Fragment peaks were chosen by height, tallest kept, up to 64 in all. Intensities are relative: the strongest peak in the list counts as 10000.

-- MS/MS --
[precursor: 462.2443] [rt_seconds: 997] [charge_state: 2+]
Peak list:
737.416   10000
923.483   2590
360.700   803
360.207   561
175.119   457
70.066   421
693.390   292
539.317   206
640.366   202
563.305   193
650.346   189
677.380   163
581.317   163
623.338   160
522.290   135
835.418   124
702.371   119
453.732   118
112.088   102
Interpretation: ADPTAHRR
Match confidence: confident, 99%
Other contenders: none in contention
Molecular formula: C37H62N16O12; Calculated mass: 922.4733 Da; Error: +0.8 ppm; Share of listed intensity explained: 95%; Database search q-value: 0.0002; Source protein: KN motif and ankyrin repeat domain-containing protein 2 (KANK2, Q63ZY3); Residues: 490-497; Protein's organism: Homo sapiens; Residues whose order the peaks leave open: A1-D2, A5-R7
Fragment matches: 175.119 (y1), 539.317 (y4), 640.366 (y5), 737.416 (y6), 522.290 (y4-NH3), 623.338 (y5-NH3), 360.207 (y6-H2O 2+), 360.700 (y6-NH3 2+), 835.418 (y7-NH3), 453.732 (precursor-NH3 2+), 923.483 (precursor), 563.305 (int(PTAHR)), 70.066 (imm P), 112.088 (imm R-NH3)

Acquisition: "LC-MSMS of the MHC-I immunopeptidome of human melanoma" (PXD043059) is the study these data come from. Species of origin: Homo sapiens. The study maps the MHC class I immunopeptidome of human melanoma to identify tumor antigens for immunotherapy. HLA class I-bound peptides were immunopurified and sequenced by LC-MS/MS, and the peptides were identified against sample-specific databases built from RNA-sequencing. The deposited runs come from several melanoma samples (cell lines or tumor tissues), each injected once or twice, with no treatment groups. Sample details: extract: MHC class I immunoprecipitated peptides. The peptides went into the measurement without being digested by a protease. The instrument used was orbitrap.